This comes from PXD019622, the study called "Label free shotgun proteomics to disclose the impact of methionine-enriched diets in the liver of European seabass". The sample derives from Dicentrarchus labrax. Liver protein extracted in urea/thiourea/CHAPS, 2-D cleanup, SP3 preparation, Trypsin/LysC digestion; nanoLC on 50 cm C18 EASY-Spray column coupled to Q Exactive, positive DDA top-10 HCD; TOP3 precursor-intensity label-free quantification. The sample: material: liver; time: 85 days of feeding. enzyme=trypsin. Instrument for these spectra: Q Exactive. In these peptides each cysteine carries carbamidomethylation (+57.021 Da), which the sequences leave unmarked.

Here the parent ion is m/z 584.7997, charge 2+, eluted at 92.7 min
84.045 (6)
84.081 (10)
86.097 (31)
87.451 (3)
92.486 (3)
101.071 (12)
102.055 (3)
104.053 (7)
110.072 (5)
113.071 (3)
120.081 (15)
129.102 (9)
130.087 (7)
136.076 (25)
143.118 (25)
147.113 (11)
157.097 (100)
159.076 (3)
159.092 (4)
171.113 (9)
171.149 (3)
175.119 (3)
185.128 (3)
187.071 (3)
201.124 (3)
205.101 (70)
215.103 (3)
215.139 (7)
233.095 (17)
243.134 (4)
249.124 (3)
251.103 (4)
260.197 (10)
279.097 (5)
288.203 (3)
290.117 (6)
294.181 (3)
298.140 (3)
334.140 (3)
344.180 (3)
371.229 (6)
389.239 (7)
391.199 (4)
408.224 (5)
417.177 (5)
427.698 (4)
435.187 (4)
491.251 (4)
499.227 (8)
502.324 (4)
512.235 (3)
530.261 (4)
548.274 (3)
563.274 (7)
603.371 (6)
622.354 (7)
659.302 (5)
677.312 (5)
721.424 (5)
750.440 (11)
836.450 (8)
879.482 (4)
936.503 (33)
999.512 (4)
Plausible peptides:
  TMGEFTLEIK - 99%
PTMs: none | Precursor mass error: +0.2 ppm | Share of listed intensity explained: 50% | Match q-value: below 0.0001 | Protein match: ATP-binding cassette sub-family E member 1 (abce1, A0A8C4DTH6) | Position in protein: 356-365 | Species: Dicentrarchus labrax | Observed mass: 1167.585 Da | Residues whose order the peaks leave open: T1-M2
Peak identities:
m/z 205.10: a2
m/z 936.50: y8
m/z 86.10: immonium L/I
m/z 233.10: b2
m/z 120.08: immonium F
m/z 750.44: y6
m/z 147.11: y1
m/z 260.20: y2
m/z 84.08: immonium K-17
m/z 129.10: y1-18
m/z 104.05: immonium M
m/z 389.24: y3
m/z 130.09: y1-17
m/z 215.14: internal TL
m/z 371.23: y3-18
m/z 603.37: y5
m/z 84.05: immonium E-18
m/z 290.12: b3
m/z 502.32: y4
m/z 243.13: internal LE
m/z 435.19: internal GEFT
m/z 879.48: y7
m/z 491.25: internal EFTL
m/z 159.08: internal GE-28
m/z 187.07: internal GE
m/z 102.06: immonium E
m/z 344.18: internal TLE
m/z 334.14: internal GEF
m/z 249.12: internal FT
Likely co-fragmented peptide: AVYDVTLNFK [z=2] - b2 171.11, y2 294.18, y3 408.22, b5 548.27, y5 622.35, y6 721.42, y7 836.45, y8 999.51